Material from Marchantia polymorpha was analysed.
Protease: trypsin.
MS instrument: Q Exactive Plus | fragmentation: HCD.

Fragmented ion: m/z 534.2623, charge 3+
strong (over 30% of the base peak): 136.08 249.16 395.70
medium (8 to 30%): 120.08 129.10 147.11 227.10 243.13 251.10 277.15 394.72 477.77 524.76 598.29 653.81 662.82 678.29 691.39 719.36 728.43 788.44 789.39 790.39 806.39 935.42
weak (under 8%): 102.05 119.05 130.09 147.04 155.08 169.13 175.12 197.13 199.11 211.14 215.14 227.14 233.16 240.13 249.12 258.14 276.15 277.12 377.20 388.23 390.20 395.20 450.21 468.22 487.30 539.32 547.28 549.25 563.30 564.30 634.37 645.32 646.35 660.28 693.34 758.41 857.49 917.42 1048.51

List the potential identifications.
YLEFIEKEGDTEK
How sure: 99%
Other possibilities: n/a

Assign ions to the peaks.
[(147.11, "y1"), (276.15, "y2"), (377.20, "y3"), (549.25, "y5"), (678.29, "y6"), (806.39, "y7"), (935.42, "y8"), (468.22, "y8(2+)"), (1048.51, "y9"), (524.76, "y9(2+)"), (598.29, "y10(2+)"), (662.82, "y11(2+)"), (719.36, "y12(2+)"), (277.15, "b2"), (129.10, "y1-H2O"), (130.09, "y1-NH3"), (258.14, "y2-H2O"), (660.28, "y6-H2O"), (917.42, "y8-H2O"), (653.81, "y11-H2O(2+)"), (249.16, "a2"), (215.14, "internal LE-CO"), (243.13, "internal LE"), (249.12, "internal EF-CO"), (277.12, "internal EF"), (390.20, "internal LEF"), (102.05, "imm(E)"), (120.08, "imm(F)"), (136.08, "imm(Y)")]

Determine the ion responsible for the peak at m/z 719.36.
The signal at m/z 719.36 corresponds to y12(2+), namely the last 12 residues (LEFIEKEGDTEK), charge 2+.

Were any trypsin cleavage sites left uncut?
1, namely after K7.

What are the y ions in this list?
y1, y2, y3, y5, y6, y7, y8, y9, y10, y11 and y12.

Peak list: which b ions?
b2.